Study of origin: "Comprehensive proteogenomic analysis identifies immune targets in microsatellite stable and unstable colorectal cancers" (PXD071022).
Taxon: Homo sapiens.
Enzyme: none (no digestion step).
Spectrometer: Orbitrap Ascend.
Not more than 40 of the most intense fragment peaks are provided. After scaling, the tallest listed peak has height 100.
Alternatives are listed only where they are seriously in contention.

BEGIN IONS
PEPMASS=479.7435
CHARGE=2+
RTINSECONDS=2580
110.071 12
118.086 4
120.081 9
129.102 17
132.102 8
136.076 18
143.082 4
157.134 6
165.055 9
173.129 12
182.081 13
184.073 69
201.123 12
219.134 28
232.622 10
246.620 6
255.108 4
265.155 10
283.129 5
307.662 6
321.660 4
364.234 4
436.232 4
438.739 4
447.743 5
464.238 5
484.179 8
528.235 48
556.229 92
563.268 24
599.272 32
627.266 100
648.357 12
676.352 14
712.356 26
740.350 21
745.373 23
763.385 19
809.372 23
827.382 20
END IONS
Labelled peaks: y1 +L at 132.102; y2 +S at 219.134; b4 at 556.229; b5 +A at 627.266; b6 +L at 740.350; b7 +S at 827.382; y2-18 at 201.123; b2-17 at 255.108; b5-64 at 563.268; b6-64 at 676.352; b7-64 at 763.385; b7-18 at 809.372; a4 at 528.235; a5 at 599.272; a6 at 712.356; p-64^2+ at 447.743; immonium H at 110.071
Sequences that fit:
1. DRM[Oxidation]HALSL: 98%
PTMs: oxidation on M3
Theoretical neutral mass: 957.4702 Da
Error: +2.3 ppm
Explained intensity: 65%
Cleavages seen: 4 of 7
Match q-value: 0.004
From protein: Nuclear pore complex protein Nup155 (NUP155, O75694)
Residues: 1239-1246
Organism: Homo sapiens
Order not shown by the fragments: D1-H4